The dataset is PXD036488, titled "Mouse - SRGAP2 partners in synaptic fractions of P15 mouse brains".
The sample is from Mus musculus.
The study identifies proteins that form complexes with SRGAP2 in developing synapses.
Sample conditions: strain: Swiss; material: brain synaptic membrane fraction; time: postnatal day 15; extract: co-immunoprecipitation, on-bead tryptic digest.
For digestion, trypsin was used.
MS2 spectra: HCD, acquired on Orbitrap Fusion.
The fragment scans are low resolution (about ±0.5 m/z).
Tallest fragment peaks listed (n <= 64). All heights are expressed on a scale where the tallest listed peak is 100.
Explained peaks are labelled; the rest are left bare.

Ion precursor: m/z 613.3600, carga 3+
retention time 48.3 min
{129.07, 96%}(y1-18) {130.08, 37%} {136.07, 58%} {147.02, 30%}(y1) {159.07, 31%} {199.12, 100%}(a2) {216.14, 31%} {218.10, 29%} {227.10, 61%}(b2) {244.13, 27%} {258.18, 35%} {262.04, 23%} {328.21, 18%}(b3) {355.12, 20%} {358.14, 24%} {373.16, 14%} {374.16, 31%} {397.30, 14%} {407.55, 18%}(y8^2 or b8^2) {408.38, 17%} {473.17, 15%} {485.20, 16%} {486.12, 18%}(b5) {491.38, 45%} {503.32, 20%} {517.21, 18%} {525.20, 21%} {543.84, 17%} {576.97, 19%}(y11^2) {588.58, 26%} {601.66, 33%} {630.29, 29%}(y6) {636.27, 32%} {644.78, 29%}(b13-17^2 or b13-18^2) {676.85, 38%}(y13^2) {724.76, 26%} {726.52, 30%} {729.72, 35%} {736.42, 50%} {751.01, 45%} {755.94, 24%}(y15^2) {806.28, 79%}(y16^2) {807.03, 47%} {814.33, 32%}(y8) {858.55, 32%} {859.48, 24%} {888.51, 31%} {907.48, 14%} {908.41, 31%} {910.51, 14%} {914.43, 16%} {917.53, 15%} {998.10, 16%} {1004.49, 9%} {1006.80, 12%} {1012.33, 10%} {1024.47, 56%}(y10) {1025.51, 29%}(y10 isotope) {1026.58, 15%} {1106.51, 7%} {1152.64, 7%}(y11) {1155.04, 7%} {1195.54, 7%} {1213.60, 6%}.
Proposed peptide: LLTSALSKPLPSPEGISK
Assignment confidence: strong
Mods: none | Chemical formula: C83H144N20O26 | Calculated monoisotopic mass: 1837.0561 Da | Mass error: +1.1 ppm | Matched intensity: 38% | Residues the ladder does not order: S4-A5, L6-S7, P9-L10, P11-S12, P13-S17